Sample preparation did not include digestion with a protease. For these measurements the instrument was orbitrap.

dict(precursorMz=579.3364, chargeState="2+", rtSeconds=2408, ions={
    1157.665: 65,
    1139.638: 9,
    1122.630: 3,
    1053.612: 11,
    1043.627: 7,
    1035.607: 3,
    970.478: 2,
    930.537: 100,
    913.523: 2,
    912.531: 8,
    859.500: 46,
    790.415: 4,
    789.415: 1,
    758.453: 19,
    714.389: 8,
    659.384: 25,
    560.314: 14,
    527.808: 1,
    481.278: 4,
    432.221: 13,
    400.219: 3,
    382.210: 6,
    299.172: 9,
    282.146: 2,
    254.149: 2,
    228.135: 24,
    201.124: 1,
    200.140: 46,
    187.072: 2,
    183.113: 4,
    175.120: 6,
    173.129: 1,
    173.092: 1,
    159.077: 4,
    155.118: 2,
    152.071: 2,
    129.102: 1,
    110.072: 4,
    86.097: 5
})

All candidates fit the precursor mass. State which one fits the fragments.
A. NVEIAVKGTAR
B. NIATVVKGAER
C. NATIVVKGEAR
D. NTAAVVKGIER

Selected: B, NIATVVKGAER.

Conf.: confident
Labelled peaks:
mz,ion
175.12,y1
432.22,y4
560.31,y5
659.38,y6
758.45,y7
859.50,y8
930.54,y9
1043.63,y10
228.14,b2
299.17,b3
400.22,b4
912.53,y9-H2O
282.15,b3-NH3
382.21,b4-H2O
481.28,b5-H2O
200.14,a2
1157.67,p
173.09,int AT
173.13,int TV-CO
183.11,int TV-H2O
201.12,int TV
86.10,L/I immonium